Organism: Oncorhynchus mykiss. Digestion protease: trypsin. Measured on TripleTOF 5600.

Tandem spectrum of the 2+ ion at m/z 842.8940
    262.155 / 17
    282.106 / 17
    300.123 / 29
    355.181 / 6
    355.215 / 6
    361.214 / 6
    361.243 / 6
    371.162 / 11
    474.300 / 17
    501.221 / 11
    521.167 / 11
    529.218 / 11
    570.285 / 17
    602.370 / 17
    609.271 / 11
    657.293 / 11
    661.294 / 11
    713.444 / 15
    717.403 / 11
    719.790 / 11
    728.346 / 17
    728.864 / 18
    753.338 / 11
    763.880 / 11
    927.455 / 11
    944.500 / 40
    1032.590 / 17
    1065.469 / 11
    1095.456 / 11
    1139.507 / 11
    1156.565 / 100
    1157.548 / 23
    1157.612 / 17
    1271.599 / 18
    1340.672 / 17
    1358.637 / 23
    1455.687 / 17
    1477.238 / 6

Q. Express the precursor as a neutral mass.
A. Taking the proton mass 1.00728 off the m/z and then multiplying by 2 gives 1683.773 Da.

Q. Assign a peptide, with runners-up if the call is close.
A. {"TGAPSDPDNNNGALVSR": "99%"}

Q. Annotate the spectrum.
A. 262.155 -> y2+, 361.214 -> y3+, 474.300 -> y4+, 529.218 -> b6+, 570.285 -> y11-NH3++, 602.370 -> y6+, 728.346 -> y14++, 927.455 -> y9-NH3+, 944.500 -> y9+, 1156.565 -> y11+, 1271.599 -> y12+, 1358.637 -> y13+, 1455.687 -> y14+

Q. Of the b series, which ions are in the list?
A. b6.

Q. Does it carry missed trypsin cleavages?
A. It has none.

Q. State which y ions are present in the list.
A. y2, y3, y4, y6, y9, y11, y12, y13 and y14.

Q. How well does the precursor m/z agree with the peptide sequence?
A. Calc. m/z 842.8979, error -4.6 ppm.